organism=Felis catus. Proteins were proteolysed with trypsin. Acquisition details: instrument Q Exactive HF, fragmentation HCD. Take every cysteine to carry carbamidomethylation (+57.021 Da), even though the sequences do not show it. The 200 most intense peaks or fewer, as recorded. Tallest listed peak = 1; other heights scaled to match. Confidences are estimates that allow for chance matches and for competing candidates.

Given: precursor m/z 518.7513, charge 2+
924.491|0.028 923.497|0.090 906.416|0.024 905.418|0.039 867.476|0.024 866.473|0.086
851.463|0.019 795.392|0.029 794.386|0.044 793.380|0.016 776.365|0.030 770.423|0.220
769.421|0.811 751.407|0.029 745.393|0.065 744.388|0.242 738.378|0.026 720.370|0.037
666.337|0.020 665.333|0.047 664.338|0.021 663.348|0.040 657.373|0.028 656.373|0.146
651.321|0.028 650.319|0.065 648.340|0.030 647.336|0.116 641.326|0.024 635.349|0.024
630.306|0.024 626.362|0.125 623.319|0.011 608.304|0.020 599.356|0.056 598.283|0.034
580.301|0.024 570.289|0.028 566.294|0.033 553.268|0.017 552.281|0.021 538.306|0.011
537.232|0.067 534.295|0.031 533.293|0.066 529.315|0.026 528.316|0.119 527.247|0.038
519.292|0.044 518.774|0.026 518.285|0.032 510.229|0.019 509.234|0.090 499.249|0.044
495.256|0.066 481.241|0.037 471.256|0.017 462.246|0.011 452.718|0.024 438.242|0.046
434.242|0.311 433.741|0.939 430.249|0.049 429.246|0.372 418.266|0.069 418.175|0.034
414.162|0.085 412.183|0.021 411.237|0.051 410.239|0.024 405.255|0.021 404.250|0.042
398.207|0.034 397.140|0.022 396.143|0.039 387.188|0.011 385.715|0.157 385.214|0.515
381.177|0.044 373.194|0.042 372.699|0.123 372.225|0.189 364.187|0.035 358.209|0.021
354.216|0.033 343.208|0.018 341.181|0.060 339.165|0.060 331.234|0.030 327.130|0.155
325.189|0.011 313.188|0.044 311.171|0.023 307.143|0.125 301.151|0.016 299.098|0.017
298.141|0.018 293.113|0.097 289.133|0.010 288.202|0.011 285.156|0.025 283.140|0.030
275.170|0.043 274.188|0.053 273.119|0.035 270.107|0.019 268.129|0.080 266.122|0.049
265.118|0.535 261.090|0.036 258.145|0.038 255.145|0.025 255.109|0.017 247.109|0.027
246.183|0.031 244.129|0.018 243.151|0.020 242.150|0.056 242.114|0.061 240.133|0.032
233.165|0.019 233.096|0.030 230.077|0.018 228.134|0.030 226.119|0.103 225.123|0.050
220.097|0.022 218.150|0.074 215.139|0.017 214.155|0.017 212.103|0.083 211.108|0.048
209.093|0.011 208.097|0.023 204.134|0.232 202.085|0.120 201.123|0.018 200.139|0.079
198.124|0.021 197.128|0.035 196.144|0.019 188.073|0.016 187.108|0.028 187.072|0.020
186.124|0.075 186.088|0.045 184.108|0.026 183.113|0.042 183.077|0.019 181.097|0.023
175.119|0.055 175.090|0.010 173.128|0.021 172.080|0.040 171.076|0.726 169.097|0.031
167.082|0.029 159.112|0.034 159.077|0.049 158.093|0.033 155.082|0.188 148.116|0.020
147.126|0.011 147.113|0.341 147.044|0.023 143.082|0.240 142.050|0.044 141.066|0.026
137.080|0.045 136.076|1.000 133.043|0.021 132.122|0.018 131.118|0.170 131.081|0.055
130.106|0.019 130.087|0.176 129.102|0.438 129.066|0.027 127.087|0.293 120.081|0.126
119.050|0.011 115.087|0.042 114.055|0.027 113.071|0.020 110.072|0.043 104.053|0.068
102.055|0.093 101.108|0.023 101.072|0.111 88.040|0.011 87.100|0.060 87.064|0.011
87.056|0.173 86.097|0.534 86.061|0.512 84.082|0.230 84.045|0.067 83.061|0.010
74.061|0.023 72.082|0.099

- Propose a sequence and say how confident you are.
  #1 YEPNDSLAK 99%

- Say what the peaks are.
  imm. E-H2O = 84.045; imm. K-NH3 = 84.082; imm. L/I = 86.097; imm. N = 87.056; imm. L/I iso1 = 87.100; imm. D = 88.040; imm. K = 101.108; imm. E = 102.055; y1-H2O = 129.102; y1-NH3 = 130.087; y1-H2O iso1 = 130.106; imm. Y = 136.076; imm. Y iso1 = 137.080; y1 = 147.113; y1 iso1 = 148.116; y2-H2O = 200.139; y2-NH3 = 201.123; y2 = 218.150; y5-H2O++ = 258.145; a2 = 265.118; a2 iso1 = 266.122; b2 = 293.113; internal-PND = 327.130; y3 = 331.234; y7-NH3++ = 364.187; y7++ = 372.699; internal-DSLA = 387.188; internal-PNDS = 414.162; y4 = 418.266; internal-PNDSL = 527.247; y5 = 533.293; y5 iso1 = 534.295; internal-PNDSLA = 598.283; y6-NH3 = 630.306; y6 = 647.336; y6 iso1 = 648.340; y7 = 744.388; y7 iso1 = 745.393

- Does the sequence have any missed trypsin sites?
  No missed sites.

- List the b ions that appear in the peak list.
  b2.

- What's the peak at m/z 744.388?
  The peak at m/z 744.388 is y7: the last 7 residues (PNDSLAK), charge 1+.

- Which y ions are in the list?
  y1, y2, y3, y4, y5, y6 and y7.